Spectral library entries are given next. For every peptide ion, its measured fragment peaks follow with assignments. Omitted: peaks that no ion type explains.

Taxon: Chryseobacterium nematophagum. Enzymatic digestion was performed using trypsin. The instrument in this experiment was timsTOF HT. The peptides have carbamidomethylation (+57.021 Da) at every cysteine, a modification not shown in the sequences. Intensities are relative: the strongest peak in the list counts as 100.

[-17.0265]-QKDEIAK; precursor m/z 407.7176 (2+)
218.148=13 [y2]
331.235=39 [y3]
337.153=40 [b3-H2O]
343.196=12 [y6-H2O++]
343.686=9 [y6-NH3++]
355.161=48 [b3]
358.159=21 [DEI internal]
442.267=18 [y4-H2O]
456.211=18 [a4]
460.279=24 [y4]
466.188=20 [b4-H2O]
484.204=100 [b4]
569.293=31 [a5]
575.304=96 [y5]
579.276=33 [b5-H2O]
597.289=25 [b5]
Probability correct: 99%